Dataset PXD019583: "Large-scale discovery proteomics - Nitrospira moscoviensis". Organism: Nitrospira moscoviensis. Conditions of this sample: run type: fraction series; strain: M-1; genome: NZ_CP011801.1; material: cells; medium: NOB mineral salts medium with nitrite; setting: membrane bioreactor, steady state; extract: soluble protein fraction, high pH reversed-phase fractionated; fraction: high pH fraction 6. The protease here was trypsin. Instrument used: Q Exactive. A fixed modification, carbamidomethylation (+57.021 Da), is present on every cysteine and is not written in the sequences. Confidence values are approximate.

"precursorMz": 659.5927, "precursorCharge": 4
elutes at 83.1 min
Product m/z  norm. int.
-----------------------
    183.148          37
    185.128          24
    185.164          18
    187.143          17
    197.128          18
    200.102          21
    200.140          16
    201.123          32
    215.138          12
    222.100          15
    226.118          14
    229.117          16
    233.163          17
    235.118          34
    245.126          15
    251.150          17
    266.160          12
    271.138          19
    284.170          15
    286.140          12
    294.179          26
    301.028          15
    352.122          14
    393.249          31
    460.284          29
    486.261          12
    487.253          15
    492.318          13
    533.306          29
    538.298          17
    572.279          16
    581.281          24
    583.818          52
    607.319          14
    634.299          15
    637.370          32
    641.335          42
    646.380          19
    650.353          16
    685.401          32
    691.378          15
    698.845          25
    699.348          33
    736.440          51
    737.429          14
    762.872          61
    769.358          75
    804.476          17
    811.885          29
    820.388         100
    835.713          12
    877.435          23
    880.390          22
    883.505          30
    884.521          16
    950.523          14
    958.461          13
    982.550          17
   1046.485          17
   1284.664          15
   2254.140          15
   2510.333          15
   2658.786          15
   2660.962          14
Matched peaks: 820.388 y15++, 762.872 y14++, 583.818 y10++, 736.440 b7, 641.335 y11++, 699.348 y12++ 13C, 637.370 b6, 393.249 int PPVV, 883.505 b8, 811.885 y15-NH3++, 460.284 y4, 294.179 int PPV, 698.845 y12++, 197.128 b2, 538.298 b5, 245.126 y2-NH3, 286.140 int IDG
Candidate peptides:
#1 VPFPPVVFIDGADDANIRHDVVSR, high
Chemical formula: C119H183N33O35
Calculated monoisotopic mass: 2634.3554 Da
Intensity explained: 40%
Bonds covered: 11 of 23
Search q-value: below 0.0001
Protein: Spore protein YkvP/CgeB glycosyl transferase-like domain-containing protein (NITMOv2_3517, A0A0K2GGE9)
Residues the ladder does not order: V1-P2, F3-P5, G11-A12, A15-D20, V21-R24